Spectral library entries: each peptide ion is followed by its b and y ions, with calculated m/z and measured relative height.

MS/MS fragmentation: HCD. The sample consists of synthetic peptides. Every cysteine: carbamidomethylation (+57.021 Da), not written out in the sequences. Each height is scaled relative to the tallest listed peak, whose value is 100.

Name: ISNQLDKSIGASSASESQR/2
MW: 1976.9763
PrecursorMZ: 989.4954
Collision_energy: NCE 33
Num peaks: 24
175.119 12 y1
201.123 5 b2
390.210 12 y3
443.225 25 b4
556.309 8 b5
606.284 8 y5
654.331 19 y13(2+)
671.336 9 b6
677.321 7 y6
764.353 9 y7
799.431 7 b7
832.416 4 y16(2+)
851.385 23 y8
886.463 16 b8
889.437 8 y17(2+)
922.422 16 y9
932.953 15 y18(2+)
979.444 100 y10
999.547 6 b9
1092.528 45 y11
1179.560 89 y12
1307.655 38 y13
1422.682 50 y14
1535.766 18 y15

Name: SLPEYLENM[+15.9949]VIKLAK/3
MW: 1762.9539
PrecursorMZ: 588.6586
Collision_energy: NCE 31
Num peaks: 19
147.113 12 y1
201.123 25 b2
218.150 10 y2
331.234 10 y3
459.329 15 y4
466.784 7 y8(2+)
531.305 4 y9(2+)
572.413 18 y5
587.847 15 y10(2+)
669.378 51 y11(2+)
671.481 10 y6
733.900 24 y12(2+)
773.913 4 b13(2+)
782.426 100 y13(2+)
818.517 3 y7
932.560 7 y8
1061.602 10 y9
1174.686 6 y10
1337.750 4 y11

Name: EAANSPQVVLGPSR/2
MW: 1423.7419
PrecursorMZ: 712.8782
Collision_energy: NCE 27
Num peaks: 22
175.119 2 y1
201.087 8 b2
272.124 5 b3
359.204 9 y3
386.167 4 b4
416.225 43 y4
473.199 13 b5
476.782 26 y9(2+)
520.298 7 y10(2+)
529.309 34 y5
577.320 1 y11(2+)
612.838 2 y12(2+)
628.378 31 y6
727.446 13 y7
797.379 3 b8
855.505 7 y8
896.447 4 b9
952.557 100 y9
1009.531 3 b10
1039.589 27 y10
1153.632 15 y11
1224.670 6 y12

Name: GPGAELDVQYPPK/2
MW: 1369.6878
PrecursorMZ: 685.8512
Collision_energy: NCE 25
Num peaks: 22
147.113 3 y1
155.081 13 b2
212.103 15 b3
244.166 10 y2
283.140 34 b4
341.218 100 y3
412.183 19 b5
504.282 16 y4
525.267 18 b6
632.340 9 y5
640.294 7 b7
657.340 24 y12(2+)
731.409 15 y6
739.362 6 b8
846.436 42 y7
867.421 6 b9
959.520 53 y8
1030.484 33 b10
1088.562 63 y9
1127.537 3 b11
1159.599 9 y10
1216.621 32 y11

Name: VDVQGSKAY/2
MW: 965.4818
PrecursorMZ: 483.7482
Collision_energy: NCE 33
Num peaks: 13
182.081 74 y1
215.103 100 b2
253.118 13 y2
314.171 17 b3
327.166 4 y6(2+)
376.701 9 y7(2+)
381.213 24 y3
468.245 11 y4
525.267 96 y5
653.325 31 y6
714.378 3 b7
752.394 33 y7
867.421 37 y8

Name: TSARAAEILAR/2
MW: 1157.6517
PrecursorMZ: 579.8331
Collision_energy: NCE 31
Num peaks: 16
175.119 100 y1
189.087 11 b2
246.156 12 y2
359.240 5 y3
400.717 4 b8(2+)
416.225 11 b4
472.324 29 y4
485.793 9 y9(2+)
487.262 5 b5
601.367 10 y5
672.404 16 y6
687.342 32 b7
743.441 31 y7
800.426 24 b8
913.510 22 b9
984.547 35 b10

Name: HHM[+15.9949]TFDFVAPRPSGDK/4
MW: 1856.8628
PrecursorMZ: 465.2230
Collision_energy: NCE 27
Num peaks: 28
147.113 11 y1
211.584 9 b3(2+)
262.108 29 b4(2+)
262.140 2 y2
275.125 22 b2
335.642 5 b5(2+)
358.529 3 y10(3+)
378.704 43 y7(2+)
393.155 46 b6(2+)
414.222 100 y8(2+)
422.160 5 b3
463.756 78 y9(2+)
466.690 11 b7(2+)
503.246 5 y5
516.224 4 b8(2+)
523.208 29 b4
537.291 59 y10(2+)
574.275 1 y15(3+)
594.804 96 y11(2+)
659.347 3 y6
668.338 16 y12(2+)
670.277 4 b5
718.862 2 y13(2+)
756.400 33 y7
785.304 21 b6
827.437 27 y8
926.505 8 y9
932.372 11 b7

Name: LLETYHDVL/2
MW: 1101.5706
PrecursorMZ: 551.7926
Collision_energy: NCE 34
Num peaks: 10
132.102 64 y1
227.175 100 b2
231.170 7 y2
374.187 53 y6(2+)
483.256 84 y4
747.367 35 y6
872.415 21 b7
876.410 68 y7
971.483 14 b8
989.494 33 y8

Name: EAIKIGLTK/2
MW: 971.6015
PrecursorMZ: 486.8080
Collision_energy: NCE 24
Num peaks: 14
147.113 51 y1
201.087 62 b2
248.160 37 y2
314.171 19 b3
330.226 12 y6(2+)
386.768 82 y7(2+)
418.266 49 y4
422.287 69 y8(2+)
531.350 67 y5
555.350 14 b5
659.445 100 y6
725.456 16 b7
772.529 78 y7
826.503 27 b8

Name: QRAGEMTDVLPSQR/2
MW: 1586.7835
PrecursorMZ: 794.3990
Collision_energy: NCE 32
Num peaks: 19
175.119 38 y1
285.167 14 b2
445.195 5 b8(2+)
487.262 53 y4
542.268 19 b5
600.346 19 y5
673.309 5 b6
699.415 93 y6
730.370 7 y13(2+)
814.442 14 y7
889.383 100 b8
915.489 16 y8
988.452 16 b9
1046.530 22 y9
1101.536 45 b10
1232.594 16 y11
1285.620 5 b12
1303.631 47 y12
1413.679 7 b13